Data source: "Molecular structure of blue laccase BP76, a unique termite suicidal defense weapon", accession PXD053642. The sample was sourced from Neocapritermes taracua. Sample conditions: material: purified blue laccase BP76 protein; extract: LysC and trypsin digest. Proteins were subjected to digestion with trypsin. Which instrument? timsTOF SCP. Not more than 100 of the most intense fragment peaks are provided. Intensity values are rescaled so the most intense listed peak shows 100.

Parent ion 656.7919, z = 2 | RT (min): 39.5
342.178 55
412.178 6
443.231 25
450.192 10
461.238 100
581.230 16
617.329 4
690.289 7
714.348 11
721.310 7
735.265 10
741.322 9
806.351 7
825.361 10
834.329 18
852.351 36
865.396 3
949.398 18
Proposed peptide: GTQYMDGVPMLT, good
Mods: none
Formula: C56H89N13O19S2
Error: -11.2 ppm
Observed mass: 1311.569 Da
Cleavage: one end was not made by the enzyme
Annotated peaks: 342.18 -> int PML | 443.23 -> y4-H2O+ | 450.19 -> b4+ | 461.24 -> y4+ | 581.23 -> b5+ | 617.33 -> y6+ | 714.35 -> y7-H2O+ | 735.27 -> b7-H2O+ | 834.33 -> b8-H2O+ | 852.35 -> b8+ | 949.40 -> b9+